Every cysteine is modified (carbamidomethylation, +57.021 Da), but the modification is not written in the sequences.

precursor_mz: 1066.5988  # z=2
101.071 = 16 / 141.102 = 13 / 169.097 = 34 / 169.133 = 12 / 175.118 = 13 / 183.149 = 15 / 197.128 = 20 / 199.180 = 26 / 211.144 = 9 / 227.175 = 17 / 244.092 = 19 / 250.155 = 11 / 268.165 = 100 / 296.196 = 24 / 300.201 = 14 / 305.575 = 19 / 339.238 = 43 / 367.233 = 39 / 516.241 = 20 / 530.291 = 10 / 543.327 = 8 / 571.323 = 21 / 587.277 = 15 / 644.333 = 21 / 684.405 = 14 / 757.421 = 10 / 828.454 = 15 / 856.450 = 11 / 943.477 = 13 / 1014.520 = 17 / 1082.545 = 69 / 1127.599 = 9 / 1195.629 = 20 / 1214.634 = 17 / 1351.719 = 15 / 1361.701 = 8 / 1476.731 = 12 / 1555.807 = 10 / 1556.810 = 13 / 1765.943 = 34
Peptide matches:
- APVVPIGFGVIPEGLVAPEDR (prob. 0.90)
Molecular formula: C99H158N24O28 | Calculated monoisotopic mass: 2131.1677 Da | Bonds covered: 11 of 20 | Neutral mass: 2131.183 Da | Residues whose order the peaks leave open: A1-P2, P5-I6, G7-F8, G9-V10, P12-E13, G14-V16, P18-D20
Peak identities: 141.102 a2 | 169.097 b2 | 169.133 internal PV-CO | 175.118 y1 | 183.149 internal PI-CO | 197.128 internal PV | 211.144 internal PI | 250.155 b3-H2O | 268.165 b3 | 296.196 internal PVV | 339.238 a4 | 367.233 b4 | 516.241 y4 | 571.323 internal PIGFGV | 587.277 y5 | 856.450 y8 | 1082.545 y10 | 1195.629 y11 | 1351.719 y13 | 1555.807 y15 | 1556.810 y15 iso1 | 1765.943 y17

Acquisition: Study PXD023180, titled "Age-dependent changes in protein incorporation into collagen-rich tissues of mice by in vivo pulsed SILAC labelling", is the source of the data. Sample organism: Mus musculus. Sample conditions: treatment: pulsed SILAC heavy lysine diet. Digestion protease: trypsin. The fragmentation method was HCD.